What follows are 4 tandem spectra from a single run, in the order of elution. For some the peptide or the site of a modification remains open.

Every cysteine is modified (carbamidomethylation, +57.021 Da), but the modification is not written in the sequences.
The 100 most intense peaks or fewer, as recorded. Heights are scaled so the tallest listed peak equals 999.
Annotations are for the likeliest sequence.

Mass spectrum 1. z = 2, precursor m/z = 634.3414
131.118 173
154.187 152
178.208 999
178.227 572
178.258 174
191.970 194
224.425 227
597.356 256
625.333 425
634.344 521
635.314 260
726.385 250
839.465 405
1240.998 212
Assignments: y5+ at 597.356, y6+ at 726.385, y7+ at 839.465, prec-H2O++ at 625.333, prec++ at 634.344
Sequence: EGK(+114.04)LEHTLAR
Match confidence: 90%
PTMs: a diglycine remnant of ubiquitin on K3; Elemental formula: C53H90N18O18; Precursor error: +0.2 ppm; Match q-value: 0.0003; Stretches of unproven order: E1-K3, H6-R10

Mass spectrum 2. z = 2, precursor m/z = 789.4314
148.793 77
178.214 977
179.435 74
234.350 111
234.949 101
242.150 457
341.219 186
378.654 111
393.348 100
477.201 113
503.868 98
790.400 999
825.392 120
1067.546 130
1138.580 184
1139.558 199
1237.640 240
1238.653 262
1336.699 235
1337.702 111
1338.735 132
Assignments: y7+ at 825.392, y8+ at 1067.546, y9+ at 1138.580, y10+ at 1237.640, y11+ at 1336.699, b2+ at 242.150, b3+ at 341.219, y10+ M+1 at 1238.653, y11+ M+1 at 1337.702
Sequence: LQVVAK(+114.04)DIADTYK
Match confidence: 90%
PTMs: a diglycine remnant of ubiquitin on K6; Elemental formula: C70H116N18O23; Precursor error: +1.4 ppm; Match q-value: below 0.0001; Stretches of unproven order: L1-Q2, D7-K13

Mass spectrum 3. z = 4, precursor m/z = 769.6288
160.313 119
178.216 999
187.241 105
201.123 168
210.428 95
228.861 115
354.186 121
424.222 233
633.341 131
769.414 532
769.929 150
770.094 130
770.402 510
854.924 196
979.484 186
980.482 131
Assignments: y4+ at 424.222, y9+ at 979.484, y14++ at 854.924, a2+ at 201.123, y9+ M+1 at 980.482
Sequence: EVTEFGNKYWLMLNEK(+114.04)EAQQVYGGK
Match confidence: 40%
Next best: EVTEFGNK(+114.04)YWLMLNEKEAQQVYGGK (20%)

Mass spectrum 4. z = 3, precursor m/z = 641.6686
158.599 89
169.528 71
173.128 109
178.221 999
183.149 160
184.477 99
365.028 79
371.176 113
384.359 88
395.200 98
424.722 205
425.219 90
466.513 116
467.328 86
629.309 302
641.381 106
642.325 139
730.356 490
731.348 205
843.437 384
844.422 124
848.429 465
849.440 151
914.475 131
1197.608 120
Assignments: y3+ at 395.200, y5+ at 629.309, y6+ at 730.356, y7+ at 843.437, y8+ at 914.475, y10+ at 1197.608, b3+ at 371.176
Sequence: CPLLK(+114.04)PWALTFSYGR
Match confidence: 99%
PTMs: a diglycine remnant of ubiquitin on K5; Elemental formula: C90H135N23O22S; Precursor error: -1.7 ppm; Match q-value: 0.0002; Stretches of unproven order: C1-L3, L4-K5, P6-W7, F11-S12, Y13-R15

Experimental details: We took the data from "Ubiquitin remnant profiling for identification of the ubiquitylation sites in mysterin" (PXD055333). Origin (species): Homo sapiens. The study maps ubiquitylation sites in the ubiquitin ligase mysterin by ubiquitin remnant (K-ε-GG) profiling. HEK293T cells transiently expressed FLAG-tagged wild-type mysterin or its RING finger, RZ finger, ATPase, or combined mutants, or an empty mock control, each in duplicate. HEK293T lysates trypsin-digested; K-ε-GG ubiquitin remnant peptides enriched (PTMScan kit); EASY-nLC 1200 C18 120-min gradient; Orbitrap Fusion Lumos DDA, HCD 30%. enzyme=trypsin. Instrument: Orbitrap Fusion Lumos, HCD.